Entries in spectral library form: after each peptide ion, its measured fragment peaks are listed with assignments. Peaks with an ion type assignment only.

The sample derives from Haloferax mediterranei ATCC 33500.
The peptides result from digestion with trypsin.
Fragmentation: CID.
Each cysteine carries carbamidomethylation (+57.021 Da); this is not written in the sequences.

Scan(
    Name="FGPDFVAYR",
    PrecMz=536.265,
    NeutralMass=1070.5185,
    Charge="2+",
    peak_list={70.06: (30, "imm. P"), 72.08: (28, "imm. V"), 120.08: (29, "imm. F"), 302.15: (7, "b3"), 409.22: (18, "y3"), 434.22: (100, "y7(2+)"), 508.29: (20, "y4"), 527.25: (5, "prec-18(2+)"), 564.25: (8, "b5"), 663.30: (11, "b6"), 770.37: (13, "y6"), 924.45: (10, "y8")}
)
ID confidence: 98%

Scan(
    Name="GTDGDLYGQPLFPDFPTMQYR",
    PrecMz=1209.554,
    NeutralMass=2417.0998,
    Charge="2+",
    peak_list={120.08: (9, "imm. F"), 136.07: (10, "imm. Y"), 175.12: (29, "y1"), 446.15: (13, "b5"), 466.23: (14, "y3"), 559.23: (19, "b6"), 722.30: (22, "b7"), 761.29: (12, "b8-18"), 795.38: (19, "y6"), 811.88: (18, "y13-17(2+)"), 889.37: (21, "b9-18"), 890.35: (15, "b9-17"), 907.37: (49, "b9"), 942.44: (32, "y7"), 986.98: (15, "y16(2+)"), 1057.47: (12, "y8"), 1117.52: (9, "b11"), 1154.52: (100, "y9"), 1200.52: (11, "prec-18(2+)"), 1247.55: (9, "b12-17"), 1264.58: (23, "b12"), 1301.60: (17, "y10"), 1511.72: (67, "y12"), 1696.78: (10, "y14")}
)
ID confidence: 99%

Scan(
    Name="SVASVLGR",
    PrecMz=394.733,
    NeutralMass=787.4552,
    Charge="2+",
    peak_list={72.08: (21, "imm. V"), 86.10: (8, "imm. L/I"), 159.07: (12, "internal AS"), 159.11: (74, "a2"), 187.11: (78, "b2"), 232.14: (8, "y2"), 258.14: (15, "b3"), 301.68: (13, "y6(2+)"), 345.17: (4, "b4"), 345.22: (16, "y3"), 444.29: (13, "y4"), 531.32: (10, "y5"), 602.36: (100, "y6"), 701.43: (3, "y7")}
)
ID confidence: 95%

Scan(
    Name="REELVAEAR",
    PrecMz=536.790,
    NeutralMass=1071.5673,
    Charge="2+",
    peak_list={175.12: (33, "y1"), 246.16: (100, "y2"), 375.20: (22, "y3"), 415.19: (11, "b3"), 528.27: (63, "b4"), 599.35: (26, "a5"), 627.34: (5, "b5"), 658.38: (4, "y6"), 681.36: (47, "b6-17"), 787.44: (20, "y7"), 809.39: (6, "b7-18"), 827.42: (56, "b7")}
)
ID confidence: 99%